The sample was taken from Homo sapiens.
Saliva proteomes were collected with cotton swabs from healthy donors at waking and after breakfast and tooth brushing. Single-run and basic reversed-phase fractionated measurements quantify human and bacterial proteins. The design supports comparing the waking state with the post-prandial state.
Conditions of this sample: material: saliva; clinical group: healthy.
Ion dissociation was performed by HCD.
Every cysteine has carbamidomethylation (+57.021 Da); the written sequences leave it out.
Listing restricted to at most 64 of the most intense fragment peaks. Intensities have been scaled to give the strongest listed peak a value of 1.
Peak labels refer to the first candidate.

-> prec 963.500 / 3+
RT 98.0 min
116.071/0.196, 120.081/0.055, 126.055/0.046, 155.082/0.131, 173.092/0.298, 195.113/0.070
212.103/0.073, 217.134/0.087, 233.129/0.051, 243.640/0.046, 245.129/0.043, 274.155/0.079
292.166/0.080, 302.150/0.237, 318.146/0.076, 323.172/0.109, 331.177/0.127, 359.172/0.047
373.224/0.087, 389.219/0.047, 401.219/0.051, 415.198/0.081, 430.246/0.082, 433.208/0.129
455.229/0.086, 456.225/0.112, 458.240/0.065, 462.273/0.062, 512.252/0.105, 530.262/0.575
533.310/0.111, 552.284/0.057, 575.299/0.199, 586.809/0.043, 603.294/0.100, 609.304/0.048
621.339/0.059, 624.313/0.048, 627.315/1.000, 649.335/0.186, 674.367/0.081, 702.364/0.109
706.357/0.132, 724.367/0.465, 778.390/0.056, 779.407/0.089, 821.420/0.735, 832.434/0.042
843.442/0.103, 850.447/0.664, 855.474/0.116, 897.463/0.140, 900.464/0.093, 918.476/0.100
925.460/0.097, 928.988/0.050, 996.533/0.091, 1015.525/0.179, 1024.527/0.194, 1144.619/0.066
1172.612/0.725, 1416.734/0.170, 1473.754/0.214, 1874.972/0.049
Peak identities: 116.071 = y1 +P; 173.092 = y2 +G; 433.208 = y4 +PY; 530.262 = y5 +P; 627.315 = y6 +P; 724.367 = y7 +P; 821.420 = y8 +P; 918.476 = y9 +P; 1015.525 = y10 +P; 155.082 = b2 +GP; 318.146 = b3 +Y; 415.198 = b4 +P; 512.252 = b5 +P; 779.407 = b8 +GPL; 850.447 = b9 +A; 1172.612 = b12 +PPQ; 1416.734 = b14 +PF; 1473.754 = b15 +G; 832.434 = b9-H2O; 1144.619 = a12; 195.113 = int. PP; 212.103 = int. GPG; 217.134 = int. PF-CO; 245.129 = int. PF; 292.166 = int. PPP; 302.150 = int. PFG; 323.172 = int. PPQ; 359.172 = int. FGPG; 389.219 = int. PPPP; 401.219 = int. PGFV; 455.229 = int. PYPP; 456.225 = int. PFGPG; 462.273 = int. PPGPL; 533.310 = int. PPGPLA; 552.284 = int. PPPPY; 603.294 = int. PFGPGF; 609.304 = int. PYPPGP; 624.313 = int. PPQPFG; 649.335 = int. PPPPPY; 120.081 = imm. F
Leading candidate: GPYPPGPLAPPQPFGPGFVPPPPPPPYGP - confident, 99%
Bond coverage: 18 of 28